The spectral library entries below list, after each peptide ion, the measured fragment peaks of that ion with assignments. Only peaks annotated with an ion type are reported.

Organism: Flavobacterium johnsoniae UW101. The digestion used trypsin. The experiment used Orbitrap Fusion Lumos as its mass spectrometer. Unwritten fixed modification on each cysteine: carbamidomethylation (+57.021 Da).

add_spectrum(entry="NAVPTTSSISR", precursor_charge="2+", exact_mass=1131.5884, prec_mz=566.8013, peakList=[(848.4465,1.000,"y8+"),(285.1555,0.239,"b3+"),(186.0871,0.177,"b2+"),(158.0920,0.089,"a2+"),(424.7270,0.074,"y8++"),(268.1291,0.069,"b3-NH3+"),(650.3468,0.062,"y6+"),(947.5173,0.045,"y9+"),(830.4364,0.041,"y8-H2O+"),(175.1187,0.038,"y1+"),(831.4276,0.035,"y8-NH3+"),(751.3970,0.033,"y7+"),(267.1451,0.024,"b3-H2O+"),(549.3010,0.017,"y5+"),(171.1123,0.015,"int AV"),(201.1233,0.014,"int SI")])
Posterior probability: 0.99

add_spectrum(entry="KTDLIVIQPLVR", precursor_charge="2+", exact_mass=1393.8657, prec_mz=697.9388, peakList=[(824.5344,1.000,"y7+"),(725.4650,0.404,"y6+"),(937.6166,0.389,"y8+"),(1266.7751,0.339,"y11+"),(1165.7316,0.304,"y10+"),(1050.7037,0.237,"y9+"),(345.1760,0.180,"b3+"),(175.1183,0.177,"y1+"),(612.3792,0.158,"y5+"),(571.3436,0.148,"b5+"),(484.3254,0.123,"y4+"),(543.3494,0.122,"a5+"),(330.1658,0.084,"int TDL")])
Posterior probability: 0.99